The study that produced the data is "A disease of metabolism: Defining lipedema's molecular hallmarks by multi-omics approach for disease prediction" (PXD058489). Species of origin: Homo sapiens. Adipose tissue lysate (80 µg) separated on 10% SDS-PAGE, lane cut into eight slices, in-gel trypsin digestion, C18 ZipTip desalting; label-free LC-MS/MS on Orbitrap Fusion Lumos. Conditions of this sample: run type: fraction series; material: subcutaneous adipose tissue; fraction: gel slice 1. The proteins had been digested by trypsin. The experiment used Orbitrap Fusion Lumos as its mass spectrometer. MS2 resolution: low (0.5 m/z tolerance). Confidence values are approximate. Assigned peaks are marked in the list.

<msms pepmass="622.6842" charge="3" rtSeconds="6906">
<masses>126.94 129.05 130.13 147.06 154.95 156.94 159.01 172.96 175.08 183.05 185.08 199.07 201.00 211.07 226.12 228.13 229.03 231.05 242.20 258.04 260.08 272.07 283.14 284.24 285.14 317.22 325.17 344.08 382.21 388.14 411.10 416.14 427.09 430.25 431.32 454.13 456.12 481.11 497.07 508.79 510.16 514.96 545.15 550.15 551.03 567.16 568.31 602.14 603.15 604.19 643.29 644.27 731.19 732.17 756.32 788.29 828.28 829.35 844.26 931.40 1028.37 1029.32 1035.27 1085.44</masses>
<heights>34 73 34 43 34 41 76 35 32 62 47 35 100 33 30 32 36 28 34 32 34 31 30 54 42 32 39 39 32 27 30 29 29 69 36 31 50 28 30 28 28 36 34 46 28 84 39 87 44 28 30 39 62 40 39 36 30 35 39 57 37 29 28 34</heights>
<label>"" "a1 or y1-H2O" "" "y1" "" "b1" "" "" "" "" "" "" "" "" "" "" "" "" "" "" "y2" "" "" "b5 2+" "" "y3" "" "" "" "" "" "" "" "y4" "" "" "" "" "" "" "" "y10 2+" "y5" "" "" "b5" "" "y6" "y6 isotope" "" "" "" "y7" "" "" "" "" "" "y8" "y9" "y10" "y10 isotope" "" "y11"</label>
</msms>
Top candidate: [Carbamyl]-LKGPQITGPSLEGDLGLK (0.55); else LK[Carbamyl]GPQITGPSLEGDLGLK (0.35)
The peaks do not settle the modification site.
Source protein: Neuroblast differentiation-associated protein AHNAK (AHNAK, Q09666)
Location: 370-387
Organism: Homo sapiens
Neutral mass: 1865.031 Da